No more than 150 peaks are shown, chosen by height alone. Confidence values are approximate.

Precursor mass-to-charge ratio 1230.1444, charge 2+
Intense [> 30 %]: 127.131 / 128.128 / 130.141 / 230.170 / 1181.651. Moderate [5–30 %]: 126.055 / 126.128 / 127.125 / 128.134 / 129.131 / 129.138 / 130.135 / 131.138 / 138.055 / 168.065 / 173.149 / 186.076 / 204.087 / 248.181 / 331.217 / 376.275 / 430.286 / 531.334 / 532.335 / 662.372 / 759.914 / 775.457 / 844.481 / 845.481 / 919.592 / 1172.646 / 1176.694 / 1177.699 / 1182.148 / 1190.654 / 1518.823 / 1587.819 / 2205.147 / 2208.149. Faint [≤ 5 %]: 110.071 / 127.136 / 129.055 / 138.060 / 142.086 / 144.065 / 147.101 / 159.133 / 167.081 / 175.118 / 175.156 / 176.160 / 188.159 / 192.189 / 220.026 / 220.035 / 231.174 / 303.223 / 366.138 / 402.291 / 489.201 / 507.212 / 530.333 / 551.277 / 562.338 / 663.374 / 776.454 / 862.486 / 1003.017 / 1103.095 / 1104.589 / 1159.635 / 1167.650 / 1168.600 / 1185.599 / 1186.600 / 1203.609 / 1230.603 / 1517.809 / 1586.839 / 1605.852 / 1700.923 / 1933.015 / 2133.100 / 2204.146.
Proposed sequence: [+229.1629]-TVTMIS[+79.9663]PEDEQK[+229.1629]GEK[+229.1629]
Conf.: 99%
Formula: C94[13C]12H179N21[15N]3O37PS; Explained intensity: 57%; Precursor neutral mass: 2458.274 Da; Order not fixed by the main ion series: P7-D9, E10-Q11, G13-E14
Fragment ions:
127.131 tag reporter
128.128 tag reporter
230.170 tag ion
130.141 tag reporter
128.134 tag reporter
126.128 tag reporter
130.135 tag reporter
129.131 tag reporter
131.138 tag reporter
129.138 tag reporter
127.125 tag reporter
844.481 b6-H3PO4
662.372 b4
331.217 b1
531.334 b3
430.286 b2
775.457 b5
845.481 b6-H3PO4 isotope
376.275 y1
1176.694 y6
1177.699 y6 isotope
919.592 y4
532.335 b3 isotope
562.338 y3
1186.600 b9-H3PO4 isotope
1517.809 y9
402.291 a2
1586.839 y10-H3PO4
1185.599 b9-H3PO4
663.374 b4 isotope
303.223 a1
127.136 tag reporter
231.174 tag ion isotope
776.454 b5 isotope

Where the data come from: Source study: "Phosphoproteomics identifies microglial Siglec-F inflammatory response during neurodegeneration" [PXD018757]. Derived from Mus musculus. Cleavage enzyme: trypsin. MS/MS fragmentation: HCD.